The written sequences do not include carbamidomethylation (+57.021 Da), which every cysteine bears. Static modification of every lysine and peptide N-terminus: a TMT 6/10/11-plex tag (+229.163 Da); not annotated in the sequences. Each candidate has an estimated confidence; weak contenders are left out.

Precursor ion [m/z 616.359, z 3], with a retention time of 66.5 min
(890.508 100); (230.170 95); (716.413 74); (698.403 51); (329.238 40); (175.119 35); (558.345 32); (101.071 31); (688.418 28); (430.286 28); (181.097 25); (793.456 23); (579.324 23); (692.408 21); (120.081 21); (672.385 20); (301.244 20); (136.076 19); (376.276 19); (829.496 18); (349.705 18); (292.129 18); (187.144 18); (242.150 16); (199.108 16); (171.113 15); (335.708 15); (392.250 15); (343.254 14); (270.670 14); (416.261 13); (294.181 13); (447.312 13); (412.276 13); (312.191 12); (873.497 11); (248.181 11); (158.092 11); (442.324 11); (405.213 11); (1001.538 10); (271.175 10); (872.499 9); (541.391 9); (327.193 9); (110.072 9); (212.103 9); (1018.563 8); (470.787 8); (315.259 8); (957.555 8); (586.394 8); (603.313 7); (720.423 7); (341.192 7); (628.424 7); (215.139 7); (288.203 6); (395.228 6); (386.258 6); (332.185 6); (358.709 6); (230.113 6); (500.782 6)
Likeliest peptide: VTQGTLQPTLYQIR
Estimated probability: 90%
Alternative assignments: none
Mods: only the fixed ones | Elemental formula: C80[13C]4H140N21[15N]O24 | Intensity explained: 77% | From protein: Protein flightless-1 homolog (Flii, Q9JJ28) | Organism: Mus musculus
What each peak is: imm. Q (101.071), imm. Y (136.076), y1-NH3 (158.092), internal PT-CO (171.113), y1 (175.119), internal PT-H2O (181.097), internal TL-CO (187.144), internal PT (199.108), internal TQ-H2O (212.103), internal TL (215.139), internal TQ (230.113), tag ion (230.170), internal LQ (242.150), y2-NH3 (271.175), y2 (288.203), internal YQ (292.129), internal PTL-H2O (294.181), a1 (301.244), internal PTL (312.191), b1 (329.238), internal LYQ (405.213), b2-H2O (412.276), y3 (416.261), b2 (430.286), y8-H2O(2+) (500.782), b3 (558.345), y4 (579.324), internal PTLYQ (603.313), a5 (688.418), y5 (692.408), b5-H2O (698.403), b5 (716.413), y6 (793.456), b6 (829.496), y7-H2O (872.499), y7 (890.508), b7 (957.555), y8-NH3 (1001.538), y8 (1018.563)

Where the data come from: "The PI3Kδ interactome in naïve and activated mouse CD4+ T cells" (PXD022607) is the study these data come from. In terms of species, the sample is from Mus musculus. Conditions of this sample: material: CD4+ T cell blasts; extract: streptavidin affinity purification; mixed: p110δ-AviTag vs control pull-down, unstimulated vs TCR-stimulated. The digest was prepared with trypsin. Fragmentation by HCD; spectra measured on Q Exactive Plus.